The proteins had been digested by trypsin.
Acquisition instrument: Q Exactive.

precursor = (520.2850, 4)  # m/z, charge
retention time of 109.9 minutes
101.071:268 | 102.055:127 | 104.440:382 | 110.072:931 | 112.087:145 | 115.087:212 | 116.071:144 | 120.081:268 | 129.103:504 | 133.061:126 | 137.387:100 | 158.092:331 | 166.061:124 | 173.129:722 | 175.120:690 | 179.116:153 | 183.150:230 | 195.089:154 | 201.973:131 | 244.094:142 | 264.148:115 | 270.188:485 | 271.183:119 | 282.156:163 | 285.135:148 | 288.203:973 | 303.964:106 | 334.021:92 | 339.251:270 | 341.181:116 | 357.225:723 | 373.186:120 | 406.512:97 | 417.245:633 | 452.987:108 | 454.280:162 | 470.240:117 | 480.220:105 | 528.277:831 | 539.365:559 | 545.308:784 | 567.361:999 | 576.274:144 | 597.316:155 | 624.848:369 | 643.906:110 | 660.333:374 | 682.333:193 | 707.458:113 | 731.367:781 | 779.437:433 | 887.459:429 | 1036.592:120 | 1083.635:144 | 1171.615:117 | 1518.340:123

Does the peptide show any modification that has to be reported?
The answer is no.

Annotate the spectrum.
imm. Q: 101.071
imm. E: 102.055
imm. H: 110.072
imm. R-NH3: 112.087
imm. F: 120.081
y1-NH3: 158.092
a2: 173.129
y1: 175.120
b3^2: 179.116
internal HG: 195.089
internal DQ: 244.094
y4-H2O^2: 264.148
internal FH: 285.135
y2: 288.203
internal PDK: 341.181
b3: 357.225
y3: 417.245
b4: 454.280
y4-NH3: 528.277
a5: 539.365
y4: 545.308
b5: 567.361
b11^2: 624.848
y5: 660.333
internal PDKFHG: 682.333
y6: 731.367
b7: 779.437
y8: 887.459
b9-H2O: 1036.592

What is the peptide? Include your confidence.
SLRPLPDKFHGVADQELR (confidence 0.99)

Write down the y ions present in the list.
y1, y2, y3, y4, y5, y6 and y8.

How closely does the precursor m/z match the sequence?
Error +1.9 ppm vs. calculated m/z 520.2840.

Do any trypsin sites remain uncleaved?
Number missed: 1, directly after K8.

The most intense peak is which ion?
The signal at m/z 567.361 corresponds to b5, namely the first 5 residues (SLRPL), charge 1+.